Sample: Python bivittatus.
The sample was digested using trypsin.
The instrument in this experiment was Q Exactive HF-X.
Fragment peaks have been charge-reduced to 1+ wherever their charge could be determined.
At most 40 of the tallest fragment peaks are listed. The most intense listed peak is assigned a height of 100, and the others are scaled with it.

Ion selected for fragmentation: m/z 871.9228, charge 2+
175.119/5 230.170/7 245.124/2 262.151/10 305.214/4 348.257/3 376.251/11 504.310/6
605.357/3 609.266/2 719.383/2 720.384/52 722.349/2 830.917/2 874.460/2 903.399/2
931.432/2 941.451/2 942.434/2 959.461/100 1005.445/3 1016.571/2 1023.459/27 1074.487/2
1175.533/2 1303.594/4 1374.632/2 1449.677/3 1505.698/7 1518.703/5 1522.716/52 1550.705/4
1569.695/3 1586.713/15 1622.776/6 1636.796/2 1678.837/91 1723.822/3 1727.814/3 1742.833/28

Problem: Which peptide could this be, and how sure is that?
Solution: [+304.2071]-AQTDPGM[+15.9949]ISMESR [near certain]

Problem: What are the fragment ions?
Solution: 175.119 is y1; 262.151 is y2; 609.266 is y5; 722.349 is y6; 1023.459 is y9; 376.251 is b1; 504.310 is b2; 605.357 is b3; 720.384 is b4; 874.460 is b6; 245.124 is y2-NH3; 959.461 is y9-CH4SO; 1005.445 is y9-H2O; 1074.487 is y10-CH4SO; 1175.533 is y11-CH4SO; 1303.594 is y12-CH4SO; 1550.705 is b12-H2O; 348.257 is a1; 1742.833 is precursor; 305.214 is cleaved tag

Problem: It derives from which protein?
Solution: Synaptopodin-2 (SYNPO2, A0A9F2R280), residues 1246 to 1258.

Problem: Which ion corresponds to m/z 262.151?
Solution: The ion y2 accounts for m/z 262.151: the last 2 residues (SR), charge 1+.

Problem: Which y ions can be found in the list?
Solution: y1, y2, y5, y6 and y9.

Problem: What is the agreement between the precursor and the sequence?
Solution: The theoretical value, m/z 871.9223, yields a relative error of +0.6 ppm.